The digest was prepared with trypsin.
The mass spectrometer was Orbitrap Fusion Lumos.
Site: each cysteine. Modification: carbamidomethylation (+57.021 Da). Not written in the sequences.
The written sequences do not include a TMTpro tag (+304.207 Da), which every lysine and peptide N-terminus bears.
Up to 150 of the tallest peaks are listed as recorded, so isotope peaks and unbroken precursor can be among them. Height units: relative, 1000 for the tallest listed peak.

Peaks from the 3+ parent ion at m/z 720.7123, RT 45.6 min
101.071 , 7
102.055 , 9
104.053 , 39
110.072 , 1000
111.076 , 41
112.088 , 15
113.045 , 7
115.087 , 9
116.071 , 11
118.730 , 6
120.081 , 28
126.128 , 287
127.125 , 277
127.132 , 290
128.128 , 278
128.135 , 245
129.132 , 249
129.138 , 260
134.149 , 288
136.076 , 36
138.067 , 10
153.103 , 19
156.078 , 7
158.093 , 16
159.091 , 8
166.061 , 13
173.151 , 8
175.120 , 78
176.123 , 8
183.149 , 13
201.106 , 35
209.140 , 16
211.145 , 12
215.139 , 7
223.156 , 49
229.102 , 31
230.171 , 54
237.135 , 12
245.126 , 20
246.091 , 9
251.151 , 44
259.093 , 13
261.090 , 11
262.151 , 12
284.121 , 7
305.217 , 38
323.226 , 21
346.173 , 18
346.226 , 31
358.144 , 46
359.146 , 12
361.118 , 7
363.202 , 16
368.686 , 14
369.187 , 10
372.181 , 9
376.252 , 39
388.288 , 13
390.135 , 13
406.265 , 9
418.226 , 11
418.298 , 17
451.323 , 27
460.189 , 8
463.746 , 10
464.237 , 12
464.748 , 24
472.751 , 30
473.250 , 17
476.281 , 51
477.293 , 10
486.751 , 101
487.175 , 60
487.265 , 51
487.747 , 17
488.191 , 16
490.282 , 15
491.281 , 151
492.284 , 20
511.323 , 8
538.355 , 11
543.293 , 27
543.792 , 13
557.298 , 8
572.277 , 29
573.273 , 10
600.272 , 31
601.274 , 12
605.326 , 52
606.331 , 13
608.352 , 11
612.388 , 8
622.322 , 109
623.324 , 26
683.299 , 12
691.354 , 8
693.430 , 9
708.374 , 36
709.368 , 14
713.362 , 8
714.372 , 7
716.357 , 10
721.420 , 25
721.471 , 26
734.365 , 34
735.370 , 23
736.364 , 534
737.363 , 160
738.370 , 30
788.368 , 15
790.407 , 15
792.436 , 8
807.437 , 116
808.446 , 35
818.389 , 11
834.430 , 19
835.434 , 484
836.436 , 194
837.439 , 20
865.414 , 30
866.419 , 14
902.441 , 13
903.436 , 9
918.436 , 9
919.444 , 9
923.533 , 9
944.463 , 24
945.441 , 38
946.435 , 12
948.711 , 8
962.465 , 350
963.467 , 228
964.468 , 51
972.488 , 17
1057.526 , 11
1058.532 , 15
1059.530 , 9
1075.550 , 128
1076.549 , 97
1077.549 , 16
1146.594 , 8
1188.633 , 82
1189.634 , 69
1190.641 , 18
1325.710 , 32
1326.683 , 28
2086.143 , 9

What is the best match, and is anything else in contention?
ADMNVHLLPMEELTSR (firm)

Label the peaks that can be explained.
- 175.120: y1
- 262.151: y2
- 363.202: y3
- 476.281: y4
- 605.326: y5
- 734.365: y6
- 865.414: y7
- 962.465: y8
- 1075.550: y9
- 1188.633: y10
- 376.252: b1
- 491.281: b2
- 622.322: b3
- 736.364: b4
- 835.434: b5
- 972.488: b6
- 486.751: b6(2+)
- 543.293: b7(2+)
- 158.093: y1-17
- 245.126: y2-17
- 346.173: y3-17
- 716.357: y6-18
- 944.463: y8-18
- 945.441: y8-17
- 1058.532: y9-17
- 708.374: a4
- 807.437: a5
- 183.149: int LP-28
- 201.106: int PM-28
- 209.140: int VH-28
- 211.145: int LP
- 215.139: int LT
- 223.156: int HL-28
- 229.102: int PM
- 237.135: int VH
- 246.091: int MN
- 251.151: int HL
- 259.093: int EE
- 261.090: int ME
- 358.144: int PME
- 361.118: int DMN
- 372.181: int EEL
- 390.135: int MEE
- 460.189: int DMNV
- 600.272: int PMEEL
- 102.055: immonium E
- 104.053: immonium M
- 110.072: immonium H
- 112.088: immonium R-17
- 305.217: tag ion
- 126.128: reporter
- 127.125: reporter
- 127.132: reporter
- 128.128: reporter
- 128.135: reporter
- 129.132: reporter
- 129.138: reporter
- 134.149: reporter
- 111.076: immonium H+i
- 176.123: y1+i
- 359.146: int PME+i
- 492.284: b2+i
- 543.792: b7(2+)+i
- 601.274: int PMEEL+i
- 606.331: y5+i
- 623.324: b3+i
- 735.370: y6+i
- 737.363: b4+i
- 738.370: b4+2i
- 808.446: a5+i
- 836.436: b5+i
- 837.439: b5+2i
- 866.419: y7+i
- 963.467: y8+i
- 964.468: y8+2i
- 1059.530: y9-17+i
- 1076.549: y9+i
- 1077.549: y9+2i
- 1189.634: y10+i
- 1190.641: y10+2i

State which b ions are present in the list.
b1, b2, b3, b4, b5, b6 and b7.

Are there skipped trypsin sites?
No site was missed.

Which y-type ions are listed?
y1, y2, y3, y4, y5, y6, y7, y8, y9 and y10.